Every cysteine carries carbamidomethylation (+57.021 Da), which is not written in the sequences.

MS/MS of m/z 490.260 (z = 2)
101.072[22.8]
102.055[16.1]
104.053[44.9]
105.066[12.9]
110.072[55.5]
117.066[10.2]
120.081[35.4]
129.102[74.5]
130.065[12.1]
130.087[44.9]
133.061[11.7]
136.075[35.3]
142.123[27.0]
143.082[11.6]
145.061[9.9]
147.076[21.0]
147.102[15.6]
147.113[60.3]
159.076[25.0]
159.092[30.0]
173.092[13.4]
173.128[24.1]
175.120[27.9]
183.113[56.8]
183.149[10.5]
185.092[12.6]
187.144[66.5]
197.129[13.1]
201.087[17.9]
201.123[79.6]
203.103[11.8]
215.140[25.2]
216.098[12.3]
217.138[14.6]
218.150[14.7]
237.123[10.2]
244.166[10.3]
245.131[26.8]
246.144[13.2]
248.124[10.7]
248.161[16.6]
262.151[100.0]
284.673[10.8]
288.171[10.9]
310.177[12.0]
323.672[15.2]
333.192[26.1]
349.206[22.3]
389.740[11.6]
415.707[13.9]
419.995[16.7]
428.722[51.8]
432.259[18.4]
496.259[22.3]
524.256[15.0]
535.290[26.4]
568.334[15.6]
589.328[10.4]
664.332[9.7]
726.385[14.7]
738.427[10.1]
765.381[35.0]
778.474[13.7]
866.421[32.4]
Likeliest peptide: ITTEWTTK (near certain, 99%)
Share of listed intensity explained: 30%
Cleavages seen: 7 of 7
Observed mass: 978.505 Da
Termini: one end was not made by the enzyme
Peak annotations:
- imm E, 102.055
- y1-18, 129.102
- y1-17, 130.087
- y1, 147.113
- imm W, 159.092
- a2, 187.144
- b2-18, 197.129
- b2, 215.140
- y2, 248.161
- y3, 349.206
- y4, 535.290
- y5, 664.332
- y6, 765.381
- y7, 866.421

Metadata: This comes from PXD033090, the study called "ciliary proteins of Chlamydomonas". The sample was taken from Chlamydomonas reinhardtii. Experimental condition: strain: 21gr (CC-1690, mt+); genotype: wild type; material: cilia. Protein digestion was performed with trypsin. Precursors were fragmented using HCD; instrument: Q Exactive HF.